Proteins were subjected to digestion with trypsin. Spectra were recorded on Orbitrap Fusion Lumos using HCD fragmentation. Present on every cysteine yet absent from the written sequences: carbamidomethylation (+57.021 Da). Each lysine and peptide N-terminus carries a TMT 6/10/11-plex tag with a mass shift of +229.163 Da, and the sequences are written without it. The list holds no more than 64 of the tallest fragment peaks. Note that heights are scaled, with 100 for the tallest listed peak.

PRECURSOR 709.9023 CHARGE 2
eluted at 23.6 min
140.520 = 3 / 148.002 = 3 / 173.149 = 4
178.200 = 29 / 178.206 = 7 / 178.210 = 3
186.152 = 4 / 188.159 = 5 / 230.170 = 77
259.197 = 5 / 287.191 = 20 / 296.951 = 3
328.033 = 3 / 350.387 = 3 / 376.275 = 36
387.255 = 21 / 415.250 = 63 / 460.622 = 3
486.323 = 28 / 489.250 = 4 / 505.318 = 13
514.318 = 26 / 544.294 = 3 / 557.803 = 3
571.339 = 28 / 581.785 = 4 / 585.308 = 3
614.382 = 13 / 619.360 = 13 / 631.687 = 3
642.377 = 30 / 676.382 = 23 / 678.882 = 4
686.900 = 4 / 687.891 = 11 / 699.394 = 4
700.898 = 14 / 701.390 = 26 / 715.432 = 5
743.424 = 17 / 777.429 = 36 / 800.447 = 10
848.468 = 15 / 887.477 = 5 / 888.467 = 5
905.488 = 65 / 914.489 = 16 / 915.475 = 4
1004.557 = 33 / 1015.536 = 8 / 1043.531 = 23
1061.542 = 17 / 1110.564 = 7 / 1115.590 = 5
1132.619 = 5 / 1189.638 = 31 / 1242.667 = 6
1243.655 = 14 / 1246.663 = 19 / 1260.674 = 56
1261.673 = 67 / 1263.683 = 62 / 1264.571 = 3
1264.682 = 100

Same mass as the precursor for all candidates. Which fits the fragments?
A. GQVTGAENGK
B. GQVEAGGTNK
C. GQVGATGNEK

GQVGATGNEK, option C. Matched b and y ions per candidate: 10 for A, 8 for B and 18 for C.

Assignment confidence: almost certain, 99%
Assigned peaks:
whole tag 230.170
a1 259.197
b1 287.191
y1 376.275
a2 387.255
b2 415.250
a3 486.323
y2 505.318
b3 514.318
y9-H2O++ 557.803
b4 571.339
a5 614.382
y3 619.360
b5 642.377
y4 676.382
precursor-H2O++ 700.898
precursor-NH3++ 701.390
a6 715.432
b6 743.424
y5 777.429
b7 800.447
y6 848.468
y7-H2O 887.477
y7-NH3 888.467
y7 905.488
b8 914.489
y8 1004.557
a9 1015.536
b9 1043.531
y9-NH3 1115.590
y9 1132.619